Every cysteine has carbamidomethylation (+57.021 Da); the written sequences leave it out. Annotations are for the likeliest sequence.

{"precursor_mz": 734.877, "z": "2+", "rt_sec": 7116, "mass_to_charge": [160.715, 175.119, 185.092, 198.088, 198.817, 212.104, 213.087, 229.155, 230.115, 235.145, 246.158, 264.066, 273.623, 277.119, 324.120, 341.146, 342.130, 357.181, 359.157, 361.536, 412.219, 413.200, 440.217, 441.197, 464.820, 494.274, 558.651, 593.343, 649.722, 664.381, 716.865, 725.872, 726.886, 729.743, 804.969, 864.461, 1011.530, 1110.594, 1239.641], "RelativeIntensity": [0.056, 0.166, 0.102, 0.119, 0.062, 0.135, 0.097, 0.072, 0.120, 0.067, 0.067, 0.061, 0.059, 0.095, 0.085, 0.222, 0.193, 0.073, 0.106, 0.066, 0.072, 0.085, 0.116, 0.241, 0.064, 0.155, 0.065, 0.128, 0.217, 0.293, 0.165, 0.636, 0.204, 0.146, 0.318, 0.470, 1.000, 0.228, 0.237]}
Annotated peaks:
- y1, 175.119
- b2-H2O, 212.104
- b2-NH3, 213.087
- b2, 230.115
- y2, 246.158
- int. FE, 277.119
- b3-H2O, 341.146
- b3-NH3, 342.130
- b3, 359.157
- b4-H2O, 440.217
- b4-NH3, 441.197
- y4, 494.274
- y5, 593.343
- y6, 664.381
- precursor-H2O^2+, 725.872
- y8, 864.461
- y9, 1011.530
- y10, 1110.594
- y11, 1239.641
Proposed peptides:
- QTEVFEAAVTFAR (very strong, 99%)
Modifications: none; Monoisotopic mass: 1467.7358 Da; Share of listed intensity explained: 69%; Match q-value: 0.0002; Species: Aquifex aeolicus; Residues the ladder does not order: Q1-T2, E6-A7, T10-F11

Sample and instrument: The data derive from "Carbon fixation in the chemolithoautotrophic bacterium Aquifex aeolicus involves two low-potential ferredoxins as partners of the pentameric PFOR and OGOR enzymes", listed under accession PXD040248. The sample is from Aquifex aeolicus. The sample: strain: VF5; material: cells; medium: SME mineral medium with H2/CO2 and thiosulfate; time: late exponential phase; extract: soluble fraction. Protease used: trypsin. Acquisition: HCD on Q Exactive.